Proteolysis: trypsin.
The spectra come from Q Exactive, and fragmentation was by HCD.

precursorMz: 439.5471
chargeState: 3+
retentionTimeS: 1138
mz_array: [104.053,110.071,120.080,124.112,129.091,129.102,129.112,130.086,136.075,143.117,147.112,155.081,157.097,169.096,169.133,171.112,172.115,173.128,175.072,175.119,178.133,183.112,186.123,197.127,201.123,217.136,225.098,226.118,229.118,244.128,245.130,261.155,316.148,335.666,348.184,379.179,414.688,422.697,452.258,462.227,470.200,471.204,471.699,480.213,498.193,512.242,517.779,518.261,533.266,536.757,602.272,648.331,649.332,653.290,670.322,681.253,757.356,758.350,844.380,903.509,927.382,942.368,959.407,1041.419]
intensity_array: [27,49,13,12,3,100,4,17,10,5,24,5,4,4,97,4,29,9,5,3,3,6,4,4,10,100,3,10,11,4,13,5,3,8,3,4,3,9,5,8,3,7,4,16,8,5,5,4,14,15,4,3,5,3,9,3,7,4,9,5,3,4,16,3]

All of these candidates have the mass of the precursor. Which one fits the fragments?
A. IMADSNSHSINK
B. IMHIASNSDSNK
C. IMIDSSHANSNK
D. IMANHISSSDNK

Candidate C: IMIDSSHANSNK. Matching b and y ions: 5 for A, 6 for B, 16 for C and 5 for D.

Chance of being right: 99%
Peaks accounted for: y_1 (147.112), y_2 (261.155), y_3 (348.184), y_4 (462.227), y_5 (533.266), y_6 (670.322), y_6^2+ (335.666), y_7 (757.356), y_7^2+ (379.179), y_8 (844.380), y_8^2+ (422.697), y_9 (959.407), y_9^2+ (480.213), y_10^2+ (536.757), y_11^2+ (602.272), b_2 (245.130), y_1-18 (129.102), y_1-17 (130.086), y_2-17 (244.128), y_6-17 (653.290), y_9-18^2+ (471.204), y_9-17^2+ (471.699), a_2 (217.136), internal SS (175.072), internal ID-28 (201.123), internal SH (225.098), internal ID (229.118), internal IDS (316.148), imm M (104.053), imm H (110.071)